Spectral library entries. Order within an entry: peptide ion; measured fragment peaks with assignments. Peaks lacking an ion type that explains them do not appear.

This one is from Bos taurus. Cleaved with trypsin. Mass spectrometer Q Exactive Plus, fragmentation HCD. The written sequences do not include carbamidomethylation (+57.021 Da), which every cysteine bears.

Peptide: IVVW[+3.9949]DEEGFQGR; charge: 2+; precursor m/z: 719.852
120.081 193 imm. F
171.149 48 int(VV-CO)
175.119 67 y1
185.165 891 a2
186.088 37 int(QG)
199.144 42 int(VV)
213.160 999 b2
231.097 37 int(EE-CO)
232.140 102 y2
241.083 44 int(EE-H2O)
259.093 139 int(EE)
290.150 141 int(VW[+3.9949])
306.108 31 int(W[+3.9949]D)
312.228 79 b3
360.200 75 y3
507.267 39 y4
564.290 317 y5
693.333 174 y6
804.368 54 y7-H2O
822.374 282 y7
937.401 514 y8
1109.469 47 y9-H2O
1110.447 152 y9-NH3
1127.475 460 y9
1208.534 37 y10-H2O
1226.545 538 y10
1325.601 31 y11
P(correct): 90%